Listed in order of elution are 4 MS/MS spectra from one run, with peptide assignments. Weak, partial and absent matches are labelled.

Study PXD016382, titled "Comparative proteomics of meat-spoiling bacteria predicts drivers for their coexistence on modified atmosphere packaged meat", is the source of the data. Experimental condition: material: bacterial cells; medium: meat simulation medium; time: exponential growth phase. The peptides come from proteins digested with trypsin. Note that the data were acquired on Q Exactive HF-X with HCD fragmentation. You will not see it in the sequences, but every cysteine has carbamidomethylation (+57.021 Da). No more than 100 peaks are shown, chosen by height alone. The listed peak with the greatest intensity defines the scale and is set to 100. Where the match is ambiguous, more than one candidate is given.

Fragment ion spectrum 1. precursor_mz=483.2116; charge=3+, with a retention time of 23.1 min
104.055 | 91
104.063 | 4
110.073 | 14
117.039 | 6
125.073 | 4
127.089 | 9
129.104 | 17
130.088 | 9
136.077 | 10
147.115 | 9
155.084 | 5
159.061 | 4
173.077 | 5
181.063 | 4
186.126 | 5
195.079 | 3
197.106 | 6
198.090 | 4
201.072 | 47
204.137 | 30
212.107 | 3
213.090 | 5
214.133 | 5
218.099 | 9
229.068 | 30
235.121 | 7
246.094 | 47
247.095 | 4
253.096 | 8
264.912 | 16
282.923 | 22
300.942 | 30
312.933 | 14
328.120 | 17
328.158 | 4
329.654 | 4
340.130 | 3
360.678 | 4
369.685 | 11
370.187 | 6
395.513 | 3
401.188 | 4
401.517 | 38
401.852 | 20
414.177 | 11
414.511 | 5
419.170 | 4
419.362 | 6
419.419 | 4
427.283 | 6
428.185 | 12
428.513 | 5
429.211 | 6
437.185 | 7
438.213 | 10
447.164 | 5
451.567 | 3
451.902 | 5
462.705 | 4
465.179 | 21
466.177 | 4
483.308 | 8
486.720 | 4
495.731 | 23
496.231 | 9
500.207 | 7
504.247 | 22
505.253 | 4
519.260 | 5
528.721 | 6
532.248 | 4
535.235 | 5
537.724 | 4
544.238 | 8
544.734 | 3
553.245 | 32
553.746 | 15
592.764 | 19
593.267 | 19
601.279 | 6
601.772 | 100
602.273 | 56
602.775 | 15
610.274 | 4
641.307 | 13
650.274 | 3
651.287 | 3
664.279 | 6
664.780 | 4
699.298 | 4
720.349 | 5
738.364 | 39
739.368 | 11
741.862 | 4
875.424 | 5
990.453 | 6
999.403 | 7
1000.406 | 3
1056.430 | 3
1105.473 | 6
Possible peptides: not identified

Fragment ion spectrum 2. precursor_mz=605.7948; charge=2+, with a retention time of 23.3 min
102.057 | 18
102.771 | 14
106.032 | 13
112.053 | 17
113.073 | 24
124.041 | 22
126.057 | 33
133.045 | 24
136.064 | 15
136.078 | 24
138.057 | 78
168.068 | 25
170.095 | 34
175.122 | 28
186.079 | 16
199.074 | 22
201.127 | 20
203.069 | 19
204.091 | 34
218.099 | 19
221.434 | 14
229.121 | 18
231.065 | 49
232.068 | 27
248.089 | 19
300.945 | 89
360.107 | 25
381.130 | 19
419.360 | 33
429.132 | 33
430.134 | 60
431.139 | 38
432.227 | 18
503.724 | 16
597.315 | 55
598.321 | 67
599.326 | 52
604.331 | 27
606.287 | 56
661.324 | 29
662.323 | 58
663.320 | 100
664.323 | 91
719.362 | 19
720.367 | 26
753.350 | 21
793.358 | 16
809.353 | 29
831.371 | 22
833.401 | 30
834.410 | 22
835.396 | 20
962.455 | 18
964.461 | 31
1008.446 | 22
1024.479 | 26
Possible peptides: no reliable match

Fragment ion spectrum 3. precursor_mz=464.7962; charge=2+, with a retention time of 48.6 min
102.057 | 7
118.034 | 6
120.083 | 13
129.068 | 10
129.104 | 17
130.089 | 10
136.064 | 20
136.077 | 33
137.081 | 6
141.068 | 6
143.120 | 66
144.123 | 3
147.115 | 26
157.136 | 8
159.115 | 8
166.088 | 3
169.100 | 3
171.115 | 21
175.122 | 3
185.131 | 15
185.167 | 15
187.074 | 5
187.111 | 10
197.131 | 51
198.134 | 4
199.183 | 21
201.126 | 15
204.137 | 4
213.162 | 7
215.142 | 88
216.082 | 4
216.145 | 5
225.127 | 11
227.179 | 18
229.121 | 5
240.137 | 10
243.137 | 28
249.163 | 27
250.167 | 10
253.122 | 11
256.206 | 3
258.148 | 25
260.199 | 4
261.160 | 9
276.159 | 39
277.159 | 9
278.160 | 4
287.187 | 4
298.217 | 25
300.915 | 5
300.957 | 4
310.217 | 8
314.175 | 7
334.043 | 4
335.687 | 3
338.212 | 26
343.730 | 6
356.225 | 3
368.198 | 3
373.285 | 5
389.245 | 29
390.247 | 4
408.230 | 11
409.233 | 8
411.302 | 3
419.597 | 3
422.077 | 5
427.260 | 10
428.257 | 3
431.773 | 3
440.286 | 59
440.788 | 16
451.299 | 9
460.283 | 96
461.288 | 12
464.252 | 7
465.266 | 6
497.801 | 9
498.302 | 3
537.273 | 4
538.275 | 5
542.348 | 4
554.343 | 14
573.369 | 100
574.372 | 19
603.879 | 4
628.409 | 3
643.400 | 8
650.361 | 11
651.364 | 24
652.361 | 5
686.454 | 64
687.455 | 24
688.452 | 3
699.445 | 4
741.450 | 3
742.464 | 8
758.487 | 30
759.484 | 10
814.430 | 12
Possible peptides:
1. EIILAIEK (prob. 95%)
Matched peaks:
a1: 102.06
y1-H2O: 129.10
y1-NH3: 130.09
y1: 147.12
LA-CO internal: 157.14
LA internal: 185.13
II-CO internal: 199.18
a2: 215.14
a2 M+1: 216.15
b2-H2O: 225.13
II internal: 227.18
b2: 243.14
y2-H2O: 258.15
y2: 276.16
y5++: 287.19
ILA internal: 298.22
AIE internal: 314.18
b3-H2O: 338.21
y6++: 343.73
b3: 356.23
y3: 389.25
y3 M+1: 390.25
IILA internal: 411.30
LAIE internal: 427.26
b4-H2O: 451.30
y4: 460.28
y4 M+1: 461.29
y5: 573.37
y5 M+1: 574.37
y6: 686.45
y6 M+1: 687.46

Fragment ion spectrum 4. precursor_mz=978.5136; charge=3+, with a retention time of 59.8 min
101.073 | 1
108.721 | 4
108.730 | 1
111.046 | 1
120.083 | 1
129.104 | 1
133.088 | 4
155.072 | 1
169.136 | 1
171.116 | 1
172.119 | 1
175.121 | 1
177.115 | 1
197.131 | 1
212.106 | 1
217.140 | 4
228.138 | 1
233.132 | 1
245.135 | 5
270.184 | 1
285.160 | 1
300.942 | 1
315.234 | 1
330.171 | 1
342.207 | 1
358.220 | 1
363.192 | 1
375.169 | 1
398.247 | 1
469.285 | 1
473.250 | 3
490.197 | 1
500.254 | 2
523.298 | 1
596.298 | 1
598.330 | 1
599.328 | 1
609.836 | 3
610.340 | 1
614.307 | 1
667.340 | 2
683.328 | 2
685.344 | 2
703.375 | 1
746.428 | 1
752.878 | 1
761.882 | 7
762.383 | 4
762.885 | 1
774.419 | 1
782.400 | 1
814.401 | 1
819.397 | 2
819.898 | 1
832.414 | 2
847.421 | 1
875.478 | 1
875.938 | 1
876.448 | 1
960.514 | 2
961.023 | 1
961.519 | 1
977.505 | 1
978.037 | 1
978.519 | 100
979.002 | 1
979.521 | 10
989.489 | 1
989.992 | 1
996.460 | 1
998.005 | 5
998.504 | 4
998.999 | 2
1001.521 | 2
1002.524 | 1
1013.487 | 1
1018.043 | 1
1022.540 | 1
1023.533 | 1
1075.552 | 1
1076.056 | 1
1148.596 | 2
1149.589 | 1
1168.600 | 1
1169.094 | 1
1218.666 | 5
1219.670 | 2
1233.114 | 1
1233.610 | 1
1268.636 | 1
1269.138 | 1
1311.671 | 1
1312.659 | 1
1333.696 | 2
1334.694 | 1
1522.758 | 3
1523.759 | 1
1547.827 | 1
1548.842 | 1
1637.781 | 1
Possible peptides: not identified